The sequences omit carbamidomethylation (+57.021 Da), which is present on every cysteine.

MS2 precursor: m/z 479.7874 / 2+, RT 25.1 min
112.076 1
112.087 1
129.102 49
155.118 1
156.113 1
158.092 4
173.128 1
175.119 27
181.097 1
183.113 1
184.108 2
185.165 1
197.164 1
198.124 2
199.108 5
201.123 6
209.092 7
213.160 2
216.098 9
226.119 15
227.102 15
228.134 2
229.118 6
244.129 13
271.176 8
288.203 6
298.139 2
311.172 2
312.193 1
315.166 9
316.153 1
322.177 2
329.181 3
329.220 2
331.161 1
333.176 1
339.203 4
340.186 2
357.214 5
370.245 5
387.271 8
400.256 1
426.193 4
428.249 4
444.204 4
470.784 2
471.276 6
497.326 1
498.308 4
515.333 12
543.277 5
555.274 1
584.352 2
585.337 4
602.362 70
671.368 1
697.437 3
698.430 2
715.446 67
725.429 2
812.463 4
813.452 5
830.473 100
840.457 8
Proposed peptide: KDISQVLR, firm
Mods: none
Molecular formula: C41H75N13O13
Calculated monoisotopic mass: 957.5607 Da
Intensity explained: 81%
Bond coverage: 7 of 7
Observed mass: 957.560 Da
Residues whose order the peaks leave open: none
Assignments: 830.473 (y7), 602.362 (y5), 715.446 (y6), 175.119 (y1), 226.119 (b2-18), 227.102 (b2-17), 244.129 (b2), 515.333 (y4), 216.098 (internal SQ), 315.166 (internal SQV), 387.271 (y3), 271.176 (y2-17), 201.123 (internal IS), 288.203 (y2), 229.118 (internal DI), 471.276 (parent-17(2+)), 813.452 (y7-17), 370.245 (y3-17), 357.214 (b3), 812.463 (y7-18), 158.092 (y1-17), 428.249 (internal ISQV), 339.203 (b3-18), 585.337 (y5-17), 498.308 (y4-17), 697.437 (y6-18), 329.181 (internal ISQ), 311.172 (internal ISQ-18), 329.220 (a3), 584.352 (y5-18), 213.160 (internal VL), 340.186 (b3-17), 228.134 (internal QV), 298.139 (internal DIS-18), 470.784 (parent-18(2+)), 316.153 (internal DIS), 112.087 (Imm-R-17), 671.368 (b6), 555.274 (b5-17), 185.165 (internal VL-28), 173.128 (internal IS-28), 183.113 (internal IS-18)

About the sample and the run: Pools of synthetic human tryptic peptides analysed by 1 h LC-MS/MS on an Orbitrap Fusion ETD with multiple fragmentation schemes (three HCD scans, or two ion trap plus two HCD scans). Experimental condition: run type: standard. Fragmentation | HCD. No biological sample was used; the peptides were synthesised.